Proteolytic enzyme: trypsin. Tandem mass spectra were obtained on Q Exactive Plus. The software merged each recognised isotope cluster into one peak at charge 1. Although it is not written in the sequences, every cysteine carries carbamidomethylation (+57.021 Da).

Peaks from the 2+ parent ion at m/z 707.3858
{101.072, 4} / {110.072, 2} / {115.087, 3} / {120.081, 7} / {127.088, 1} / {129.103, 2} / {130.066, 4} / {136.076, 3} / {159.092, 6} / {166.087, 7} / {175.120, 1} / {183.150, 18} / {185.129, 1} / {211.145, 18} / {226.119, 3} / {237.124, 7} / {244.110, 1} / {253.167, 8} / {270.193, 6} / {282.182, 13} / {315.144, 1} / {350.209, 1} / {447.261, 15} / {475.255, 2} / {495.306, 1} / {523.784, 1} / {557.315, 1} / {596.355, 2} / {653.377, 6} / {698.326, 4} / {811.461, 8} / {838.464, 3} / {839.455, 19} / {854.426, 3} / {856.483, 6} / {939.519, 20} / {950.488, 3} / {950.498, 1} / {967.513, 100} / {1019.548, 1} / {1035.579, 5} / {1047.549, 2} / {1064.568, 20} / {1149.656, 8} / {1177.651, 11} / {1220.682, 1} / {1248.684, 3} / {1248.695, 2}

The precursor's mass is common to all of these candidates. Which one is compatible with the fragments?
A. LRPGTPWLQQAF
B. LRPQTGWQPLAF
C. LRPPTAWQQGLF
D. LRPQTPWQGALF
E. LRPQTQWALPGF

Option B, LRPQTGWQPLAF.

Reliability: firm, 99%
Peak identities: {"166.09": "y1+", "237.12": "y2+", "350.21": "y3+", "447.26": "y4+", "270.19": "b2+", "495.31": "b4+", "596.36": "b5+", "653.38": "b6+", "839.46": "b7+", "967.51": "b8+", "1064.57": "b9+", "1177.65": "b10+", "1248.68": "b11+", "253.17": "b2-NH3+", "950.49": "b8-NH3+", "475.26": "b8-H2O++", "1047.55": "b9-NH3+", "523.78": "b9-H2O++", "811.46": "a7+", "939.52": "a8+", "1149.66": "a10+", "183.15": "PL-CO internal", "185.13": "LA internal", "211.15": "PL internal", "226.12": "PQ internal", "244.11": "GW internal", "282.18": "PLA internal", "315.14": "WQ internal", "698.33": "PQTGWQ internal", "101.07": "Q immonium", "120.08": "F immonium", "159.09": "W immonium"}